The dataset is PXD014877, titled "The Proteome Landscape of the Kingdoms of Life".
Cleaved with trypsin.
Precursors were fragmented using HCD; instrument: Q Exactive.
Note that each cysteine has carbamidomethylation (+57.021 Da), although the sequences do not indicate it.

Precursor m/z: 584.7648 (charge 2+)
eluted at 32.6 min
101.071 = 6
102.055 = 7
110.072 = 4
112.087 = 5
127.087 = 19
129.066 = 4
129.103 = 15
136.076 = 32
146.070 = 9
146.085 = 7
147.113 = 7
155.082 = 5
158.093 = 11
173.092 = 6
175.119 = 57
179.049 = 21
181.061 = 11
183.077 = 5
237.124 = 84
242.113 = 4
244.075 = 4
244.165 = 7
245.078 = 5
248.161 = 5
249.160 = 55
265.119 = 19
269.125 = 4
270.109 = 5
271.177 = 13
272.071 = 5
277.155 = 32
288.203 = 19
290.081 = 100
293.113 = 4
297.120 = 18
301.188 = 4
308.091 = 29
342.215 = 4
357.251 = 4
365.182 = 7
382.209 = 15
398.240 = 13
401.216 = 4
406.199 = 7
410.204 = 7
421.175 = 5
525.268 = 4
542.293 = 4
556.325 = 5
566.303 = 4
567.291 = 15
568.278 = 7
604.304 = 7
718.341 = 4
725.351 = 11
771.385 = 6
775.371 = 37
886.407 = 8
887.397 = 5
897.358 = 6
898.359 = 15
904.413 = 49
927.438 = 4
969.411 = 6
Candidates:
1) TYEGNSNDLR 75%
2) TYEGNSNDIR 25%
These differ only by I and L, which have the same mass.
Neutral mass: 1167.515 Da
What each peak is (top candidate): 102.055 E immonium; 112.087 R-NH3 immonium; 136.076 Y immonium; 158.093 y1-NH3; 175.119 y1; 237.124 a2; 265.119 b2; 271.177 y2-NH3; 288.203 y2; 604.304 y5; 775.371 y7; 886.407 y8-H2O; 904.413 y8